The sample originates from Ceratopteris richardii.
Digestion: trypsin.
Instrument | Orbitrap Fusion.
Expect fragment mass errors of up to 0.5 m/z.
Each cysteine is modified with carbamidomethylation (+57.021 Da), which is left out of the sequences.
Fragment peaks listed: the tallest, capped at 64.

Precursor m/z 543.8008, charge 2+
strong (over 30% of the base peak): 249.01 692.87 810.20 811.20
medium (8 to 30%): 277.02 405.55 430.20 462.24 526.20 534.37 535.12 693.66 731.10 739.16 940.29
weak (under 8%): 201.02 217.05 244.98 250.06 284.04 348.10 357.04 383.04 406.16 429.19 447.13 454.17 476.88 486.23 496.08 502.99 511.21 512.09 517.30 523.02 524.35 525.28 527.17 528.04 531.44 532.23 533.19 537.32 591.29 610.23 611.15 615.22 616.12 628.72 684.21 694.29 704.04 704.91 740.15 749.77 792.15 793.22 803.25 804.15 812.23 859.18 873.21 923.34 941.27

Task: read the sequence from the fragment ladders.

Precursor neutral mass is 1085.587 Da (m/z 543.8008, charge state 2+).

y-ion ladder, read starting at the C-terminus, from H2O plus a proton (19.018):
y2 284.04: +265.02 = a gap, perhaps H + K/Q
y3 383.04: +99.00 = V
y4 496.08: +113.04 = L/I
y5 610.23: +114.15 = N
y6 739.16: +128.93 = E
y7 810.20: +71.04 = A
Gap between the last y ion and the whole peptide (MH+): 276.39 = a gap, perhaps E + F, or E + M(+15.99), or L/I + Y

b ions read from the N-terminal end; the starting point is a proton (1.007):
b2 277.02: +276.01 = a gap, perhaps E + F, or E + M(+15.99), or L/I + Y
b3 348.10: +71.08 = A
b(n) 803.25: +455.15 = a gap, not read here
b(n) 940.29: +137.04 = H
Interval from the last b ion to the full peptide (MH+ less H2O): 128.29 = K/Q

From these steps alone: [gap 276.01]AENLVH(K/Q). L = Leu or Ile.

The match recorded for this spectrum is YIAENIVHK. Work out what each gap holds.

276.01 Da is YI, whose residues add up to 276.147.
Peptide mass: 1085.587 Da (calculated).

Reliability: 0.99
Assignments: 249.01 a2, 277.02 b2, 284.04 y2, 348.10 b3, 383.04 y3, 405.55 y7++, 462.24 y8++, 496.08 y4, 610.23 y5, 611.15 y5 isotope, 739.16 y6, 740.15 y6 isotope, 803.25 b7, 810.20 y7, 811.20 y7 isotope, 940.29 b8, 941.27 b8 isotope